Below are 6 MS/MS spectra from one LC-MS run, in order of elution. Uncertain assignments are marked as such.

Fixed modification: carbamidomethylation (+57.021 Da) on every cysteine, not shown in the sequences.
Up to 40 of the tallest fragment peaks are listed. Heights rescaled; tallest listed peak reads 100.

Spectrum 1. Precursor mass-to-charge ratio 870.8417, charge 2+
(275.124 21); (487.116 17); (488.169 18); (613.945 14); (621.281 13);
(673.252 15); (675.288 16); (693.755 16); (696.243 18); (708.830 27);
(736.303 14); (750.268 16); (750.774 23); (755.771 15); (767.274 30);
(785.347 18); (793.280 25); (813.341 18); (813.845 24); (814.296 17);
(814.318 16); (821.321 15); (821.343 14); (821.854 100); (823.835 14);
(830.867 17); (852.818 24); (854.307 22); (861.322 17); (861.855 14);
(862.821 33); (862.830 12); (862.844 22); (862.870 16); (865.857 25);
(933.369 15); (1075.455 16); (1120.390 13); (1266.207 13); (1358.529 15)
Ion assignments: 621.28 y6 | 736.30 y7 | 1358.53 y13 | 1120.39 b10 | 821.85 precursor-H3PO4++
Match: KSS(+79.97)PSTGS(+79.97)LDSGNESK
Reliability: very low
Competing matches: KSS(+79.97)PS(+79.97)TGSLDSGNESK, very low; KS(+79.97)S(+79.97)PSTGSLDSGNESK, very low; KSS(+79.97)PST(+79.97)GSLDSGNESK, very low
The fragments leave the site open.
Observed mass: 1739.669 Da

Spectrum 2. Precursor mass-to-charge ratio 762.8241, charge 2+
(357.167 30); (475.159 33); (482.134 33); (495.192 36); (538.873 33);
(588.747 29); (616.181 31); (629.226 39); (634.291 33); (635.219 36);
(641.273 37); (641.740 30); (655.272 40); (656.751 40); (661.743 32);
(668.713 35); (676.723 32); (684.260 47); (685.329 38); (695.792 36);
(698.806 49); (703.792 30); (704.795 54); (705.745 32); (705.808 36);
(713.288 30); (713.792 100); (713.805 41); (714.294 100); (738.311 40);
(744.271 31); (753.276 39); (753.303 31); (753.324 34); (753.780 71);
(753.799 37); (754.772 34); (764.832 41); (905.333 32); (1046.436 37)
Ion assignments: 641.27 y11++ | 698.81 y12++ | 482.13 b5 | 685.33 y13-H3PO4++
Match: GADS(+79.97)AYYQVGQTGK
Reliability: low
Competing matches: GADSAYY(+79.97)QVGQTGK, very low; GADSAY(+79.97)YQVGQTGK, very low
The fragments leave the site open.
Protein match: 1-phosphatidylinositol 3-phosphate 5-kinase (PIKFYVE, Q9Y2I7)
Observed mass: 1523.634 Da

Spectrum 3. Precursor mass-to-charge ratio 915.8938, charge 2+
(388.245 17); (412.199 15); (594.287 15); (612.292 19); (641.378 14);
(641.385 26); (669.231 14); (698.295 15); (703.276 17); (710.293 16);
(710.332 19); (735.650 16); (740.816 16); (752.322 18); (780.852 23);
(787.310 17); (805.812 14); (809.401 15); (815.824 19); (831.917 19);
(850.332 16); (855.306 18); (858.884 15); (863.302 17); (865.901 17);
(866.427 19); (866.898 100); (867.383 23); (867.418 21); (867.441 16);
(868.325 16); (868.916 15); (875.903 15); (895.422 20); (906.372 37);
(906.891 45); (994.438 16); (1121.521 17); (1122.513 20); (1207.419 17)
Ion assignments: 388.25 y3 | 641.39 y6 | 895.42 y8 | 1121.52 y10 | 906.89 precursor-H2O++
Match: VTNDIS(+79.97)PESS(+79.97)PGVGRR
Reliability: moderate
Competing matches: VTNDIS(+79.97)PES(+79.97)SPGVGRR, very low; VTNDISPES(+79.97)S(+79.97)PGVGRR, very low
The fragments leave the site open.
Protein match: Pericentriolar material 1 protein (PCM1, Q15154)
Observed mass: 1829.773 Da

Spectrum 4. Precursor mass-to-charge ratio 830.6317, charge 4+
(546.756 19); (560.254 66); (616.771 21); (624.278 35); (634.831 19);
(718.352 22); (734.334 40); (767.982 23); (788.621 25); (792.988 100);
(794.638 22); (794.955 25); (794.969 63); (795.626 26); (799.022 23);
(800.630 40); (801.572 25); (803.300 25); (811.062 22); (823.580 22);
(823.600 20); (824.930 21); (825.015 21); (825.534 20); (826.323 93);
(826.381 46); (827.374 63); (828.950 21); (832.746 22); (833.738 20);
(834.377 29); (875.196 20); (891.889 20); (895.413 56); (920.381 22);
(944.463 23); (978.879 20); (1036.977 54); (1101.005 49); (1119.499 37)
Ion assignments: 634.83 y12++ | 1036.98 y20++ | 1101.01 y21++ | 734.33 y21+++ | 826.32 b6 | 1119.50 b9 | 560.25 b9++ | 624.28 b10++ | 826.38 precursor-NH3++++
Match: RPQY(+79.97)SNPPVQGEVM(+15.99)EGADNQGAGEQGRPVR
Reliability: low
Observed mass: 3318.498 Da

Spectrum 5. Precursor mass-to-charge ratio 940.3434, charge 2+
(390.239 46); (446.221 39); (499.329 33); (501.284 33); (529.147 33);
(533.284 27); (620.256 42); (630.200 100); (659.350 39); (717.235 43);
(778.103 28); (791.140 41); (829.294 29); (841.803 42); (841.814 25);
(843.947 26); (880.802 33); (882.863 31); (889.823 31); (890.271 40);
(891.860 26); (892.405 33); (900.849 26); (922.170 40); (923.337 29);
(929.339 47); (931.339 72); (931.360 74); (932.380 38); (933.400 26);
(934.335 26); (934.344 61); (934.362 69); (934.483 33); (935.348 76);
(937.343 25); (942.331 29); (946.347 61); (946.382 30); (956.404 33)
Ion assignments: 934.34 y8 | 889.82 y15++ | 630.20 b5 | 717.24 b6 | 946.35 b8 | 880.80 y15-H2O++ | 931.34 precursor-H2O++
Match: TPMY(+79.97)GSQTPMY(+79.97)GSGSR
Reliability: moderate
Observed mass: 1878.672 Da

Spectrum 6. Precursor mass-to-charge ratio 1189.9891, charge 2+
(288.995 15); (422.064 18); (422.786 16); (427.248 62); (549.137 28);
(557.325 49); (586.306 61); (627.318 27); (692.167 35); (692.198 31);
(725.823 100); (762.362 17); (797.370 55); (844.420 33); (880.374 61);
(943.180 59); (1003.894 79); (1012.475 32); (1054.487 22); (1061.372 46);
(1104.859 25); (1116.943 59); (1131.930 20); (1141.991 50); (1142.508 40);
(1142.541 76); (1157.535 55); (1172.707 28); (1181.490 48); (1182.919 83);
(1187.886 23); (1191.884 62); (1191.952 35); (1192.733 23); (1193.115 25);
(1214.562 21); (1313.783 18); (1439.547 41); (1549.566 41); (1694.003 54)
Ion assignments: 427.25 b4 | 1157.54 b10 | 1214.56 b11 | 1061.37 y8-NH3 | 1181.49 precursor-NH3++
Match: IAELEEEQSQGSTTNS(+79.97)DWM(+15.99)K
Reliability: low
Competing matches: IAELEEEQSQGSTT(+79.97)NSDWM(+15.99)K, very low; IAELEEEQSQGS(+79.97)TTNSDWM(+15.99)K, very low
The fragments leave the site open.
Observed mass: 2377.964 Da

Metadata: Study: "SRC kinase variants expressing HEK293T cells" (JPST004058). Sampled organism(s): Homo sapiens. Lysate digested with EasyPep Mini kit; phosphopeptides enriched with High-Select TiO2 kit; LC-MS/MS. Sample details: strain: HEK293T; material: cell lysate; extract: TiO2 phosphopeptide enrichment. Enzymatic digestion was performed using trypsin.